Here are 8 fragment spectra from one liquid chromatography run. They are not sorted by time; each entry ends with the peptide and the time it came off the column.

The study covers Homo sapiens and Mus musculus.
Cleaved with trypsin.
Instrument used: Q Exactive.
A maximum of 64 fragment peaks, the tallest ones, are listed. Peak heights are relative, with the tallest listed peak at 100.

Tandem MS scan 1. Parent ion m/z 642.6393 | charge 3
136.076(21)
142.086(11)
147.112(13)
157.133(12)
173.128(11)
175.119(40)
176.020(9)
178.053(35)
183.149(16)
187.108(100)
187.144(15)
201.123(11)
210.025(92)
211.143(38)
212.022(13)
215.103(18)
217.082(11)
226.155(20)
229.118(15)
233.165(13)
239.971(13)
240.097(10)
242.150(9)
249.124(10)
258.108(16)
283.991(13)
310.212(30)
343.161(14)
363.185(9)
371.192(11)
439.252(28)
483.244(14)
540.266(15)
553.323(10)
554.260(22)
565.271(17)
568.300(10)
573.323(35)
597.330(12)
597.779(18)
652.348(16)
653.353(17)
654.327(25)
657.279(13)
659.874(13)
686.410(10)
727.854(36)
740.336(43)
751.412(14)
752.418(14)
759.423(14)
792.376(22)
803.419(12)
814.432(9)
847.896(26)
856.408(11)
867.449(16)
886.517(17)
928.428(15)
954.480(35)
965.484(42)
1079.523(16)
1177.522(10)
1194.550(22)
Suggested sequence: DVQEFIDNPKWYTDR
How sure: very high
Interpreted peaks:
* 136.076 = imm. Y
* 175.119 = y1+
* 187.108 = a2+
* 215.103 = b2+
* 343.161 = b3+
* 483.244 = y7++
* 540.266 = y8++
* 554.260 = y4+
* 597.779 = y9++
* 654.327 = y10++
* 727.854 = y11++
* 740.336 = y5+
* 792.376 = y12++
* 847.896 = y13-NH3++
* 856.408 = y13++
* 965.484 = y7+
* 1079.523 = y8+
* 1177.522 = y9-NH3+
* 1194.550 = y9+
Retention time: 123.6 min

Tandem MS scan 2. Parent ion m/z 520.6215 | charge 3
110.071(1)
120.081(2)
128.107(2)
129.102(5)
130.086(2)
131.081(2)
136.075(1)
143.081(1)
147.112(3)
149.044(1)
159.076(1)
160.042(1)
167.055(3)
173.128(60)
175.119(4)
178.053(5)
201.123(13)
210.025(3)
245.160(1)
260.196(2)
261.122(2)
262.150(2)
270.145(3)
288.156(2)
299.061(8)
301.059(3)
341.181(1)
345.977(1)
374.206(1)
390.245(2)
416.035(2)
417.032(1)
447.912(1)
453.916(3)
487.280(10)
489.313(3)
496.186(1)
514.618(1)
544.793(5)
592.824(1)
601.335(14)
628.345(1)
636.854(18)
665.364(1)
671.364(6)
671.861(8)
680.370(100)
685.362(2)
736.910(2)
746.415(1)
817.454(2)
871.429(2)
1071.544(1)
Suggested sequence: SLSAIDRAGAEVKSR
How sure: very high
Interpreted peaks:
* 131.081 = int SA-CO
* 159.076 = int SA
* 173.128 = a2+
* 175.119 = y1+
* 201.123 = b2+
* 245.160 = y4++
* 262.150 = y2+
* 270.145 = b3-H2O+
* 288.156 = b3+
* 341.181 = b4-H2O+
* 390.245 = y3+
* 453.916 = y13+++
* 487.280 = y9++
* 489.313 = y4+
* 514.618 = parent-H2O+++
* 544.793 = y10++
* 592.824 = y11-NH3++
* 601.335 = y11++
* 628.345 = y12-NH3++
* 636.854 = y12++
* 671.364 = y13-H2O++
* 671.861 = y13-NH3++
* 680.370 = y13++
* 736.910 = y14++
* 746.415 = y7+
* 817.454 = y8+
* 1071.544 = b11+
Retention time: 61.2 min

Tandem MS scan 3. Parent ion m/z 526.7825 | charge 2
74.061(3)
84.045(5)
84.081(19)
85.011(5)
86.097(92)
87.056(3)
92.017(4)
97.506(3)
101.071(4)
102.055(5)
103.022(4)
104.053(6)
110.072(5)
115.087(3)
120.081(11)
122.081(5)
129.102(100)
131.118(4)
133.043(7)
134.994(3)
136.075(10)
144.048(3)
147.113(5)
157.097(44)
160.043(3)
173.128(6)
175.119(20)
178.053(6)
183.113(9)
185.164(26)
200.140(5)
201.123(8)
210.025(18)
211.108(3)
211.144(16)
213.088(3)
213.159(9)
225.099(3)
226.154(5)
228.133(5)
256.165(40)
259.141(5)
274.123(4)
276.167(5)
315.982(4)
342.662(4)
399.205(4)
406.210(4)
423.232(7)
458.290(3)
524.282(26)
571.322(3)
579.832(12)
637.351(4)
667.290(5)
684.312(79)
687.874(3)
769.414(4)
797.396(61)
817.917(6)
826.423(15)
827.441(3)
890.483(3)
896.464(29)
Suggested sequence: GVVLC[Carbamidomethyl]TFTR
How sure: very high
Interpreted peaks:
* 74.061 = imm. T
* 86.097 = imm. L/I
* 120.081 = imm. F
* 129.102 = a2+
* 133.043 = imm. C(cam)
* 157.097 = b2+
* 175.119 = y1+
* 185.164 = int VL-CO
* 213.159 = int VL
* 256.165 = b3+
* 259.141 = y2-NH3+
* 274.123 = int LC[Carbamidomethyl]
* 276.167 = y2+
* 342.662 = y5++
* 399.205 = y6++
* 406.210 = y3-NH3+
* 423.232 = y3+
* 524.282 = y4+
* 667.290 = y5-NH3+
* 684.312 = y5+
* 797.396 = y6+
* 896.464 = y7+
Retention time: 85.3 min

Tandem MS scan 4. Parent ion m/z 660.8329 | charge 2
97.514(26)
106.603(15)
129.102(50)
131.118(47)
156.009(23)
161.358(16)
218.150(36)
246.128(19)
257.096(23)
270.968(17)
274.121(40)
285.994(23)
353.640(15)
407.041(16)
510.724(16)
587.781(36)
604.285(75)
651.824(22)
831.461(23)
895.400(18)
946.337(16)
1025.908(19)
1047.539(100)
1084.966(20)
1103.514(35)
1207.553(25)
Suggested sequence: IC[Carbamidomethyl]SEEERAKAK
How sure: very high
Interpreted peaks:
* 129.102 = y1-H2O+
* 218.150 = y2+
* 246.128 = a2+
* 274.121 = b2+
* 587.781 = b10++
* 604.285 = y10++
* 651.824 = parent-H2O++
* 831.461 = y7+
* 1047.539 = y9+
* 1103.514 = b9+
* 1207.553 = y10+
Retention time: 11.9 min

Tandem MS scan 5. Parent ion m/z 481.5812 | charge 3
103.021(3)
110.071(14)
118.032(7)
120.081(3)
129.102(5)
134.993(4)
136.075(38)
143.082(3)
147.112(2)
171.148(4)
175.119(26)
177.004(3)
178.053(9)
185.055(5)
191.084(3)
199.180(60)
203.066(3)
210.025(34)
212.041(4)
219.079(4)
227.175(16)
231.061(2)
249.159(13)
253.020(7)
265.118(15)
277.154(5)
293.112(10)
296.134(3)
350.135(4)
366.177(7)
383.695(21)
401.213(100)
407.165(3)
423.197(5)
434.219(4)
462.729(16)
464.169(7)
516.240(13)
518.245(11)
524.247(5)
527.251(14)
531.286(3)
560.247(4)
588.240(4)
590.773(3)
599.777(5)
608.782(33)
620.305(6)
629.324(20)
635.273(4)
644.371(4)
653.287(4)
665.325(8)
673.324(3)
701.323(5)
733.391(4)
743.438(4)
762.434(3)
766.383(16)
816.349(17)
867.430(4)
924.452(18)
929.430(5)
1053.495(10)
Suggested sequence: ILYEGTHLDPER
How sure: very high
Interpreted peaks:
* 110.071 = imm. H
* 136.075 = imm. Y
* 175.119 = y1+
* 199.180 = a2+
* 227.175 = b2+
* 249.159 = int LY-CO
* 265.118 = int YE-CO
* 277.154 = int LY
* 293.112 = int YE
* 296.134 = int GTH
* 350.135 = int YEG
* 366.177 = int HLD
* 383.695 = y6++
* 401.213 = y3+
* 434.219 = y7++
* 462.729 = y8++
* 516.240 = y4+
* 518.245 = y9-H2O++
* 527.251 = y9++
* 599.777 = y10-H2O++
* 608.782 = y10++
* 629.324 = y5+
* 665.325 = y11++
* 766.383 = y6+
* 867.430 = y7+
* 924.452 = y8+
* 1053.495 = y9+
Retention time: 74.1 min

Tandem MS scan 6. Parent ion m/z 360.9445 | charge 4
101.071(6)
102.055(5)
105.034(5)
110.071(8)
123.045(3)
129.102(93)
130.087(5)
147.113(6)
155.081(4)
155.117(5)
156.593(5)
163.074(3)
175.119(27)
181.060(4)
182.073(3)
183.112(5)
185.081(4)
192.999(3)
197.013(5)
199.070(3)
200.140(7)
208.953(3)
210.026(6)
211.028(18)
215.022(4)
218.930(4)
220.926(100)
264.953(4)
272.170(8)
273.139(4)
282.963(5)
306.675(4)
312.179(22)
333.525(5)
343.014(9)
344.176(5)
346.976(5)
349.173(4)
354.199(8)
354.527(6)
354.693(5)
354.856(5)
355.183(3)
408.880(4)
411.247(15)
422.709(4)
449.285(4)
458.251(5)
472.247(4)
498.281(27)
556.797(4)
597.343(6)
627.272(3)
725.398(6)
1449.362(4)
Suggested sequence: AKEDGSKQVSVHR
How sure: very high
Interpreted peaks:
* 101.071 = imm. Q
* 102.055 = imm. E
* 110.071 = imm. H
* 156.593 = y2++
* 175.119 = y1+
* 183.112 = b2-NH3+
* 200.140 = b2+
* 312.179 = y2+
* 344.176 = b10+++
* 354.199 = y6-H2O++
* 354.693 = y6-NH3++
* 411.247 = y3+
* 422.709 = b8++
* 472.247 = b9++
* 498.281 = y4+
* 556.797 = y10++
* 597.343 = y5+
* 725.398 = y6+
Retention time: 14.1 min

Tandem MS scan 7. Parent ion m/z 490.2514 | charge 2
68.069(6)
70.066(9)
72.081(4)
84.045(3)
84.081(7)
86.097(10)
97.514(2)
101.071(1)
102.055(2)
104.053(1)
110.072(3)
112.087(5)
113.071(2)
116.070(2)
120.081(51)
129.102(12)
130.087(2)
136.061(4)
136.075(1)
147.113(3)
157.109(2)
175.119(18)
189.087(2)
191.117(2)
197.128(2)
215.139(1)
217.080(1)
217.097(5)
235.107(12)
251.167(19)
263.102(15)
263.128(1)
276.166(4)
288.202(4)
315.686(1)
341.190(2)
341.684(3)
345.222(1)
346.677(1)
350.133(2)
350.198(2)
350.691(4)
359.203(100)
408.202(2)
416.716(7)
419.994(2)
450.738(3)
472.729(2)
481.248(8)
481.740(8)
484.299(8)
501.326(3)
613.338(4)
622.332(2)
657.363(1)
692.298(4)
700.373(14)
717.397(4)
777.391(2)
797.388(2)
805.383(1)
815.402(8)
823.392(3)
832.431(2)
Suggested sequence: FDSEGRLR
How sure: very high
Interpreted peaks:
* 84.045 = imm. E-H2O
* 86.097 = imm. L/I
* 102.055 = imm. E
* 112.087 = imm. R-NH3
* 120.081 = imm. F
* 157.109 = y1-H2O+
* 175.119 = y1+
* 189.087 = int SE-CO
* 217.080 = int SE
* 235.107 = a2+
* 251.167 = y4++
* 263.102 = b2+
* 288.202 = y2+
* 315.686 = y5++
* 350.133 = b3+
* 350.198 = y6-H2O++
* 350.691 = y6-NH3++
* 359.203 = y6++
* 408.202 = y7-NH3++
* 416.716 = y7++
* 481.248 = parent-H2O++
* 481.740 = parent-NH3++
* 484.299 = y4-NH3+
* 501.326 = y4+
* 613.338 = y5-NH3+
* 692.298 = b6+
* 700.373 = y6-NH3+
* 717.397 = y6+
* 777.391 = a7+
* 805.383 = b7+
* 815.402 = y7-NH3+
* 832.431 = y7+
Retention time: 37.9 min

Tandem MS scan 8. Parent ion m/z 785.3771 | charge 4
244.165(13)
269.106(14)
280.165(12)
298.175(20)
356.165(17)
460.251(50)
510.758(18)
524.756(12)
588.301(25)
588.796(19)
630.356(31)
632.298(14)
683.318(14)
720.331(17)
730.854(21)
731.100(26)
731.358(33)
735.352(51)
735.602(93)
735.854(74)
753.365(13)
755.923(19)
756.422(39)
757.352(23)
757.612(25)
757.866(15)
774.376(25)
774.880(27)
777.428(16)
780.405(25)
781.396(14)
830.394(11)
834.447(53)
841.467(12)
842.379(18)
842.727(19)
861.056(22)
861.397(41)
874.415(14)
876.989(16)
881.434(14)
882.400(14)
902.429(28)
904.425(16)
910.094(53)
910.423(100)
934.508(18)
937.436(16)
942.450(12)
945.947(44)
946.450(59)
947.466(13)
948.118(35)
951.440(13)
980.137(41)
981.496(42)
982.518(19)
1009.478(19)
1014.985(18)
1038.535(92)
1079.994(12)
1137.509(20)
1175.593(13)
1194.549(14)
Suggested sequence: ISPLFGHLDMHSGAQSGPMHGFGFGLPTSR
How sure: high
Interpreted peaks:
* 280.165 = b3-H2O+
* 298.175 = b3+
* 460.251 = y4+
* 510.758 = y10-H2O++
* 588.301 = y11++
* 630.356 = y6+
* 720.331 = y21+++
* 730.854 = y14++
* 731.358 = y14++ iso1
* 735.352 = y28++++
* 735.602 = y28++++ iso1
* 735.854 = y28++++ iso2
* 774.376 = y15++
* 774.880 = y15++ iso1
* 777.428 = y7+
* 834.447 = y8+
* 861.056 = y25+++
* 861.397 = y25+++ iso1
* 902.429 = y18++
* 910.094 = y26+++
* 910.423 = y26+++ iso1
* 937.436 = y19-NH3++
* 945.947 = y19++
* 946.450 = y19++ iso1
* 980.137 = y28+++
* 981.496 = y9+
* 1038.535 = y10+
* 1079.994 = y21++
* 1137.509 = y22++
* 1175.593 = y11+
Retention time: 130.9 min